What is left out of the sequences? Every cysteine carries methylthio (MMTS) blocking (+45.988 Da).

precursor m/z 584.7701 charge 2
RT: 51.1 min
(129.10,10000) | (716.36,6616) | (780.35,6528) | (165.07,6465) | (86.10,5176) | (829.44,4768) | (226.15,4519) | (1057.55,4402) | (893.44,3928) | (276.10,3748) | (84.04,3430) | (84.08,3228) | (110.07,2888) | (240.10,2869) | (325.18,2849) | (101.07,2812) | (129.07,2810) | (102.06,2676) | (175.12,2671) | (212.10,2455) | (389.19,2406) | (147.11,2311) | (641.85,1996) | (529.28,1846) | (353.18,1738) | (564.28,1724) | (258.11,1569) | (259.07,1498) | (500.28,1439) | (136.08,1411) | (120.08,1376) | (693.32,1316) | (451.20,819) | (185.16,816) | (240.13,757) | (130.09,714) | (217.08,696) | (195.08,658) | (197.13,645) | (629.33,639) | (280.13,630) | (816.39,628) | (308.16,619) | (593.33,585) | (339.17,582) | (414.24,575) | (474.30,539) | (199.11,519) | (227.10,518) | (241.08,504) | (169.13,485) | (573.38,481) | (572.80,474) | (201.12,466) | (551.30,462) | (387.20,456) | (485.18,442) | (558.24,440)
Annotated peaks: 175.12: y1, 451.20: y3, 564.28: y4, 693.32: y5, 780.35: y6, 893.44: y7, 276.10: b2, 389.19: b3, 387.20: y3-CH4SO, 500.28: y4-CH4SO, 629.33: y5-CH4SO, 716.36: y6-CH4SO, 829.44: y7-CH4SO, 212.10: b2-CH4SO, 259.07: b2-NH3, 325.18: b3-CH4SO, 84.04: imm. E-H2O, 86.10: imm. L/I, 101.07: imm. Q, 102.06: imm. E
Possible identities:
1. M[Oxidation]QLSEIM[Oxidation]ER: very high
Mods: oxidation on M1 and oxidation on M7
Theoretical neutral mass: 1167.5264 Da
Mass error: -0.6 ppm
Matched intensity: 48%
Backbone bonds with an ion: 6 of 8
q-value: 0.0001
Source protein: Nucleolar protein 14 (NOP14, P78316)
Protein positions: 817-825
Species: Homo sapiens

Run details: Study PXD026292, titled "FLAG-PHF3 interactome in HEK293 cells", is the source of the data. Species sampled: Homo sapiens. Experimental condition: strain: HEK293T; material: cells (anti-FLAG immunoprecipitate); treatment: empty vector control; time: 48 h after transfection; extract: glycine eluate, trypsin digest. Digest: trypsin. The instrument in this experiment was Q Exactive; ions were fragmented by HCD.